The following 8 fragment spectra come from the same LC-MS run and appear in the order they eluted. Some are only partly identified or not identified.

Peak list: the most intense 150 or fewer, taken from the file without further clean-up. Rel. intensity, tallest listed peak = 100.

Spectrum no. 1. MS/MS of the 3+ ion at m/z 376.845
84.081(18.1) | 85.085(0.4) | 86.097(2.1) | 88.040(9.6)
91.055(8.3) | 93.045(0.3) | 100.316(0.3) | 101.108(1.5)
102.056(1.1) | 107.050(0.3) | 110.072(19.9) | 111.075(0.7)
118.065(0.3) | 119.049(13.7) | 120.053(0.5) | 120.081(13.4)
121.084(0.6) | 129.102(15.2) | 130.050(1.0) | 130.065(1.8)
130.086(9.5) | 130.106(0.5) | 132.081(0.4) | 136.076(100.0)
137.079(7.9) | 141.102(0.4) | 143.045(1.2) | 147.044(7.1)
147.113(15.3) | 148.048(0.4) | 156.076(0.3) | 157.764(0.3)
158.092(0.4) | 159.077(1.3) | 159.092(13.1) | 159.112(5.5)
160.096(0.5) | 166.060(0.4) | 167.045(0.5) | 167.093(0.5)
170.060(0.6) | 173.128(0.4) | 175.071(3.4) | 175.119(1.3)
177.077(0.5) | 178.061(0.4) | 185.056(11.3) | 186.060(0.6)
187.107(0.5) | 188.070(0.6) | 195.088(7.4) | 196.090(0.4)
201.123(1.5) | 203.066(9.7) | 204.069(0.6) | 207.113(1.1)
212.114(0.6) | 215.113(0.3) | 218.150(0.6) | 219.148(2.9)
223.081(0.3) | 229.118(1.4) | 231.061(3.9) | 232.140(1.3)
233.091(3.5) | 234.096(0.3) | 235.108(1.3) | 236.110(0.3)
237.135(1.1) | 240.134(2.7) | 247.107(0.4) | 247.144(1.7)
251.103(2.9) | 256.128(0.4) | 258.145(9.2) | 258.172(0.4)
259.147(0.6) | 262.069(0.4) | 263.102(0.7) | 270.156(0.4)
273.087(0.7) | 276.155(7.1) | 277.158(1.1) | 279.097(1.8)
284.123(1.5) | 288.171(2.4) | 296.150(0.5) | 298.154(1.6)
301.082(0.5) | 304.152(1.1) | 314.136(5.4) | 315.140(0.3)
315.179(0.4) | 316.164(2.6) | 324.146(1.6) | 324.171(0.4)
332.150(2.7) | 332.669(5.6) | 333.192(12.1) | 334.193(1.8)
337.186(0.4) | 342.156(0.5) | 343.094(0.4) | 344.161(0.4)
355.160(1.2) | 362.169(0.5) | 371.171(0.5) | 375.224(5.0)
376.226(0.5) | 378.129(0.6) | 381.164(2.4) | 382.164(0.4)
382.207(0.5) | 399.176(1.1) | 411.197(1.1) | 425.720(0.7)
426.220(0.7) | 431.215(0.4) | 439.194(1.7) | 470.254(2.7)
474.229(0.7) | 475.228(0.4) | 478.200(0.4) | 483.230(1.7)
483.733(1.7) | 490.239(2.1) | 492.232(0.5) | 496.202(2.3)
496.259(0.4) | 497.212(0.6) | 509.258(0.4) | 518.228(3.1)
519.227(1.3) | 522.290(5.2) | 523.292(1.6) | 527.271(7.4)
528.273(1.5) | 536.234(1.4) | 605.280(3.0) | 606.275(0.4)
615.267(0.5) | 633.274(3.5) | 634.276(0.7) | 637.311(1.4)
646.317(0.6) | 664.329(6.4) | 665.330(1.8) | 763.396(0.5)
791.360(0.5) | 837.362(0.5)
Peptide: YDSVHGHWK
How sure: almost certain
Intensity explained: 67%
Ions assigned: 84.081 immonium K-NH3, 85.085 immonium K-NH3 iso1, 88.040 immonium D, 101.108 immonium K, 110.072 immonium H, 111.075 immonium H iso1, 129.102 y1-H2O, 130.086 y1-NH3, 136.076 immonium Y, 137.079 immonium Y iso1, 147.113 y1, 159.092 immonium W, 159.112 SV-CO internal, 160.096 immonium W iso1, 167.093 HG-CO internal, 175.071 DS-CO internal, 185.056 DS-H2O internal, 186.060 DS-H2O internal iso1, 187.107 SV internal, 195.088 HG internal, 196.090 HG internal iso1, 203.066 DS internal, 204.069 DS internal iso1, 237.135 VH internal, 251.103 a2, 279.097 b2, 296.150 HW-CO internal, 315.179 y2-H2O, 316.164 y2-NH3, 324.146 HW internal, 332.669 y5^2, 333.192 y2, 334.193 y2 iso1, 371.171 p-NH3^3, 381.164 GHW internal, 382.164 GHW internal iso1, 382.207 y6^2, 425.720 y7^2, 426.220 y7^2 iso1, 431.215 VHGH internal, 439.194 DSVH internal, 470.254 y3, 474.229 y8-H2O^2, 483.230 y8^2, 483.733 y8^2 iso1, 509.258 y4-H2O, 518.228 HGHW internal, 519.227 HGHW internal iso1, 527.271 y4, 528.273 y4 iso1, 664.329 y5, 665.330 y5 iso1, 763.396 y6

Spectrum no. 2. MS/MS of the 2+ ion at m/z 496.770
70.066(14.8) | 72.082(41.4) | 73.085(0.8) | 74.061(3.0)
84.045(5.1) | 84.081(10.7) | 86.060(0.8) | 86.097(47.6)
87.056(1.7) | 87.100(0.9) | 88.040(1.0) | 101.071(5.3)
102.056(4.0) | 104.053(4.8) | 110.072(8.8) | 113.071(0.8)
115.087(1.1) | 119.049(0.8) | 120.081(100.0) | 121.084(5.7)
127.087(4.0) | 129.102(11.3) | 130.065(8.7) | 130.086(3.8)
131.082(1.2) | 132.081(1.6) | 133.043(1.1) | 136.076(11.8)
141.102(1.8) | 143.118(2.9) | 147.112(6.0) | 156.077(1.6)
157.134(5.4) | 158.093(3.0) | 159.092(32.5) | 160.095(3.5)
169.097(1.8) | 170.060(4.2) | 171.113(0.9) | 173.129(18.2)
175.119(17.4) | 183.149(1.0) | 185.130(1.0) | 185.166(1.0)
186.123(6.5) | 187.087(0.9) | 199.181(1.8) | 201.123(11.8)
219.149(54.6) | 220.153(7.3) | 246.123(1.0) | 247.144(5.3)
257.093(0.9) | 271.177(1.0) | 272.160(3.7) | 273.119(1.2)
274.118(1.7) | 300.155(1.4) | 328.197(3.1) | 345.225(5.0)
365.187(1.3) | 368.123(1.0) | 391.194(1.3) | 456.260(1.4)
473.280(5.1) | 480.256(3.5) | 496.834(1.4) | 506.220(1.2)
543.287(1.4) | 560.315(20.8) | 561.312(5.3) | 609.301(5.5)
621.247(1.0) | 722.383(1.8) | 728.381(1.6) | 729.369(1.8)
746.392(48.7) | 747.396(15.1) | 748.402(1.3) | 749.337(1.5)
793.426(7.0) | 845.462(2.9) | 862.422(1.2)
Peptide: FVWSQGIR
How sure: almost certain
Intensity explained: 70%
Ions assigned: 72.082 immonium V, 73.085 immonium V iso1, 84.045 immonium Q-NH3, 86.097 immonium L/I, 87.100 immonium L/I iso1, 101.071 immonium Q, 120.081 immonium F, 121.084 immonium F iso1, 143.118 GI-CO internal, 158.093 y1-NH3, 159.092 immonium W, 160.095 immonium W iso1, 171.113 GI internal, 175.119 y1, 219.149 a2, 220.153 a2 iso1, 246.123 WS-CO internal, 247.144 b2, 271.177 y2-NH3, 273.119 SQG internal, 274.118 WS internal, 328.197 y3-NH3, 345.225 y3, 365.187 y6-NH3^2, 456.260 y4-NH3, 473.280 y4, 543.287 y5-NH3, 560.315 y5, 728.381 y6-H2O, 729.369 y6-NH3, 746.392 y6, 747.396 y6 iso1, 748.402 y6 iso2, 845.462 y7
Looks chimeric with: SLAIEAFSR/2 at m/z 497.27, with 201.123 b2, 272.160 b3, 480.256 y4, 609.301 y5, 722.383 y6

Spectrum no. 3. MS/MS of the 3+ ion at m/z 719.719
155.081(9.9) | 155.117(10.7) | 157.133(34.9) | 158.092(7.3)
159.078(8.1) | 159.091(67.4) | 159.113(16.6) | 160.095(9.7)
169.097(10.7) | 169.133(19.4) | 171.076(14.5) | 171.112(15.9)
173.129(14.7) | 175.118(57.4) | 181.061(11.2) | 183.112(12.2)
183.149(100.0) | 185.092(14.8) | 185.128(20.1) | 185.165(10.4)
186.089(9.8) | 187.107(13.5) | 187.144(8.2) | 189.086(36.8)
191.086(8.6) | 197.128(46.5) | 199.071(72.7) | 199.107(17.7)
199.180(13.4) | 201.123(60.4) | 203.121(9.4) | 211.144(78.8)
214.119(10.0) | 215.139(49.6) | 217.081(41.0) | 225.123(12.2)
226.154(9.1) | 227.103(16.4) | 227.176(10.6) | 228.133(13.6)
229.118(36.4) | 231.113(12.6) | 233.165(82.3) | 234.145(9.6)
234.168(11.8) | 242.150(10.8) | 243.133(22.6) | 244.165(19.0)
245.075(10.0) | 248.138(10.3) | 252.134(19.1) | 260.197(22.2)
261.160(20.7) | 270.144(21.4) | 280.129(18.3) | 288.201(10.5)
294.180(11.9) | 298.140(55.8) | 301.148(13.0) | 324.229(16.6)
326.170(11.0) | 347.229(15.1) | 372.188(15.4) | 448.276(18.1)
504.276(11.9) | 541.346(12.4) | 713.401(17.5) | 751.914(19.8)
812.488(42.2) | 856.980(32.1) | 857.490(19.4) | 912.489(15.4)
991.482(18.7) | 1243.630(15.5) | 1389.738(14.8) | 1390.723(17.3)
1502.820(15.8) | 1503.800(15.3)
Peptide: ESVEPLLEEYRPPGITSLK
How sure: highly likely
Intensity explained: 25%
Ions assigned: 189.086 a2, 199.071 b2-H2O, 217.081 b2, 252.134 PPG internal, 260.197 y2, 298.140 b3-H2O, 324.229 PLL internal, 326.170 VEP internal, 347.229 y3, 448.276 y4, 751.914 y13^2, 812.488 y8, 856.980 y15^2, 1389.738 y12, 1502.820 y13

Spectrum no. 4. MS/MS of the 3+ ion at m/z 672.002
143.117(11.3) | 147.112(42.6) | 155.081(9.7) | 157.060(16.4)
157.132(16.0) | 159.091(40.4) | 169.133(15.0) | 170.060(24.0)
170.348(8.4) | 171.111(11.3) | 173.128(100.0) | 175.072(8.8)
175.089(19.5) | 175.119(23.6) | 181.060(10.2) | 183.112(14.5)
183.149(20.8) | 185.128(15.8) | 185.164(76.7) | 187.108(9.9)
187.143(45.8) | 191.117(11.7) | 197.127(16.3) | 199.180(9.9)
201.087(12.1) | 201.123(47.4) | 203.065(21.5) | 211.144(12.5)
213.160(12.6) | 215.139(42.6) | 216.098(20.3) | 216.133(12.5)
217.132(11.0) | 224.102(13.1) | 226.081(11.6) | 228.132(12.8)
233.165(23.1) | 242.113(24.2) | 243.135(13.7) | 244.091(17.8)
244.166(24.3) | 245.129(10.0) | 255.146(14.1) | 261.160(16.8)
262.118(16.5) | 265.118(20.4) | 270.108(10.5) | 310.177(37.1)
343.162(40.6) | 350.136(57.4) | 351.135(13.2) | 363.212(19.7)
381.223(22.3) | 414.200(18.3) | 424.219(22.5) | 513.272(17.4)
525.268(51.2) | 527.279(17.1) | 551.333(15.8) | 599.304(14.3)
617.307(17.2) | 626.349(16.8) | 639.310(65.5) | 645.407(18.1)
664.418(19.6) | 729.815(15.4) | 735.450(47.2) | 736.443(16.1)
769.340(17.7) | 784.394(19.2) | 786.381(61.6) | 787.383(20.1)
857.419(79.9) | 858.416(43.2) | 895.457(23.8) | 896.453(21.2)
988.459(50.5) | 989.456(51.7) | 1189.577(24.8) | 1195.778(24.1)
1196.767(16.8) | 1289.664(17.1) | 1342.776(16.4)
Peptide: IGINEVAESIMAFNTNYK
How sure: almost certain
Intensity explained: 33%
Ions assigned: 143.117 a2, 147.112 y1, 171.111 b2, 310.177 y2, 343.162 NEV internal, 414.200 GINE internal, 424.219 y3, 525.268 y4, 527.279 b5, 626.349 b6, 639.310 y5, 786.381 y6, 787.383 y6 iso1, 857.419 y7, 858.416 y7 iso1, 895.457 b9-H2O, 896.453 b9-H2O iso1, 988.459 y8, 989.456 y8 iso1

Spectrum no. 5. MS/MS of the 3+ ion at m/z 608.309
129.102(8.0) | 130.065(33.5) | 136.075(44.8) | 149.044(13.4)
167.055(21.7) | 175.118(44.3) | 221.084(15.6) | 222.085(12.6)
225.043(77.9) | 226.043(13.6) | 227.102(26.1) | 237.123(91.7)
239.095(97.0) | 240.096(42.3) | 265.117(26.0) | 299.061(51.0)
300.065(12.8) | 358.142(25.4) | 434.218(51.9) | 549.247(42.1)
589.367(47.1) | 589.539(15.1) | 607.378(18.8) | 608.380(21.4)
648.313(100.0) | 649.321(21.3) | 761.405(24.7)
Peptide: TYVPEMVELLVDC(cam)VR
How sure: highly likely
Intensity explained: 50%
Ions assigned: 136.075 immonium Y, 175.118 y1, 227.102 PE internal, 237.123 a2, 265.117 b2, 358.142 PEM internal, 434.218 y3, 549.247 y4, 648.313 y5, 649.321 y5 iso1, 761.405 y6

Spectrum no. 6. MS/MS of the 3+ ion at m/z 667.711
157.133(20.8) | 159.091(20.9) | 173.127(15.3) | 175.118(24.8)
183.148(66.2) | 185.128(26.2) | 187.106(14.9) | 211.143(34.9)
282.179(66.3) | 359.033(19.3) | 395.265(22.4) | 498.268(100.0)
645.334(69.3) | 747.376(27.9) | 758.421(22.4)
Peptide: IPIAILGAEIDHLFPPER
How sure: highly likely
Intensity explained: 82%
Ions assigned: 157.133 IA-CO internal, 175.118 y1, 183.148 a2, 185.128 IA internal, 211.143 b2, 282.179 PIA internal, 395.265 b4, 498.268 y4, 645.334 y5, 758.421 y6

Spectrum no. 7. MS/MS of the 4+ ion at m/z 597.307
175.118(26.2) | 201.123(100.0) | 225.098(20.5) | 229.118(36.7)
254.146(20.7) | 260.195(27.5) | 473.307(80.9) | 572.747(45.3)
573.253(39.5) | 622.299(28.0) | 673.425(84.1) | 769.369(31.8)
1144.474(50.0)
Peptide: SHLHFFEMDLLDIDSIAAAIK
How sure: highly likely
Intensity explained: 92%
Ions assigned: 201.123 SI internal, 225.098 b2, 229.118 b4-H2O^2, 260.195 y2, 473.307 y5, 572.747 b9^2, 573.253 b9^2 iso1, 622.299 b5, 673.425 y7, 769.369 b6, 1144.474 b9

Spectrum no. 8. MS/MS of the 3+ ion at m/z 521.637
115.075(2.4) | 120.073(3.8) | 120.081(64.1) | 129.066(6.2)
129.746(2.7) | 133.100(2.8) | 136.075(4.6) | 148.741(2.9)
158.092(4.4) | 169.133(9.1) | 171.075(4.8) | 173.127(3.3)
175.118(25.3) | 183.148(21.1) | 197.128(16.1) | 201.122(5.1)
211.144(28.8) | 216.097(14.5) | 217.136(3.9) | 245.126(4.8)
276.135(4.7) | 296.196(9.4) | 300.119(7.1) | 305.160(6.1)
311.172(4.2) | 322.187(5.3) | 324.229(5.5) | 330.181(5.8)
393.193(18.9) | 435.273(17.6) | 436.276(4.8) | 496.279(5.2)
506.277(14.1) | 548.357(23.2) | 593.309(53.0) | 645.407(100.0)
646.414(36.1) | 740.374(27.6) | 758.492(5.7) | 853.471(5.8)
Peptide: TSEVFGALLPLIFR
How sure: more likely than not
Lower-ranked matches: TSEVFGALLPLLFR - less likely
Leucine and isoleucine cannot be told apart here.
Ions assigned (top candidate): 120.081 immonium F, 129.066 GA internal, 158.092 y1-NH3, 171.075 b2-H2O, 175.118 y1, 183.148 LP-CO internal, 211.144 LP internal, 276.135 FGA internal, 300.119 b3-H2O, 305.160 y2-NH3, 322.187 y2, 324.229 LLP internal, 435.273 y3, 436.276 y3 iso1, 548.357 y4, 645.407 y5, 646.414 y5 iso1, 758.492 y6
Looks chimeric with: TNPVVAEIFSLMSR/3 at m/z 521.94, with 216.097 b2, 393.193 y3, 506.277 y4, 593.309 y5, 740.374 y6

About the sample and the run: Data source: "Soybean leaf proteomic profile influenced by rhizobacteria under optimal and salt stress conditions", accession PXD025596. The biological source of the sample is Glycine max. Sample conditions: material: leaf; setting: growth chamber, vermiculite; time: 28 days after planting. Proteolysis: trypsin. Instrument = Q Exactive HF.